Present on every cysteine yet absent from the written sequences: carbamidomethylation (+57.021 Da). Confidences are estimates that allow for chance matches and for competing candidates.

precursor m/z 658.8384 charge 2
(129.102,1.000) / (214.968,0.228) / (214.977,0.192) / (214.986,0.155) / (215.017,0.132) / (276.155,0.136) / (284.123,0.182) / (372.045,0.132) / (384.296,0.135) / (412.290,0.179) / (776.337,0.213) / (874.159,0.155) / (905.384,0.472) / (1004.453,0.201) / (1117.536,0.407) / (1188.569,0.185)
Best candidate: KALVEAEGNEEK
Probability correct: 99%
Next best: nothing close
Mods: none
Explained intensity: 71%
Bonds covered: 6 of 11
Residues the ladder does not order: A6-E10, E11-K12
Annotation: {"y2": 276.155, "y7": 776.337, "y8": 905.384, "y9": 1004.453, "y10": 1117.536, "y11": 1188.569, "b4": 412.290, "y1-18": 129.102, "a4": 384.296}

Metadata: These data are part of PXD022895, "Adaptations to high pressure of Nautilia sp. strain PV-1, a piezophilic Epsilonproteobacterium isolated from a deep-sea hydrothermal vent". Species: Nautilia sp. PV-1. Recorded for this sample: strain: PV-1; material: cells; genome: NZ_CP026530. Proteins were cut into peptides with trypsin. MS used: Q Exactive HF.